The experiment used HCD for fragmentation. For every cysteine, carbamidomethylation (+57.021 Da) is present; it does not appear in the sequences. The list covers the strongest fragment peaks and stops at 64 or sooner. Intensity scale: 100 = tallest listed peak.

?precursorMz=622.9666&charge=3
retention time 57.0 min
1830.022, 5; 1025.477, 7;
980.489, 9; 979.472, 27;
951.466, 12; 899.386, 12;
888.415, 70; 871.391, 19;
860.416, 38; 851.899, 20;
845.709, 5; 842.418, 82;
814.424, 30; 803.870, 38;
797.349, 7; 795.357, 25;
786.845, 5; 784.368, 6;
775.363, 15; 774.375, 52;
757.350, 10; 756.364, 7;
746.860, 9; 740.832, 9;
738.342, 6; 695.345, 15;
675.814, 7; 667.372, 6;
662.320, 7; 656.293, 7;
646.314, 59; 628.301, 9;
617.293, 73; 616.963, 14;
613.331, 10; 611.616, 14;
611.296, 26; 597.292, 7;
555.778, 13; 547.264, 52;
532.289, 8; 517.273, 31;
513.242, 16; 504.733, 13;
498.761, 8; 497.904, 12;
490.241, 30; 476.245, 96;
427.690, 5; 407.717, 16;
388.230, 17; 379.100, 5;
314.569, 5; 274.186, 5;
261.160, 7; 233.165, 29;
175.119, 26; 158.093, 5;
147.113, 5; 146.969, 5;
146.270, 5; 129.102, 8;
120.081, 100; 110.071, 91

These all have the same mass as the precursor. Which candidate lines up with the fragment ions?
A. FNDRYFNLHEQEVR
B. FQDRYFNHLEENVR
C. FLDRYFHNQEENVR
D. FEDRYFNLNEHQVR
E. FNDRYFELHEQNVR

Choose C, FLDRYFHNQEENVR. Count the b and y ions that match: 4 for A, 10 for B, 21 for C, 4 for D and 5 for E.

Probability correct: 99%
What each peak is:
175.12 → y1
274.19 → y2
388.23 → y3
517.27 → y4
646.31 → y5
774.38 → y6
888.42 → y7
1025.48 → y8
513.24 → y8++
497.90 → y11+++
803.87 → y12++
860.42 → y13++
261.16 → b2
532.29 → b4
695.35 → b5
842.42 → b6
979.47 → b7
490.24 → b7++
547.26 → b8++
611.30 → b9++
675.81 → b10++
797.35 → b12++
158.09 → y1-NH3
628.30 → y5-H2O
756.36 → y6-H2O
757.35 → y6-NH3
871.39 → y7-NH3
504.73 → y8-NH3++
795.36 → y12-NH3++
851.90 → y13-NH3++
233.17 → a2
814.42 → a6
616.96 → p-H2O+++
617.29 → p-NH3+++
110.07 → Imm-H
120.08 → Imm-F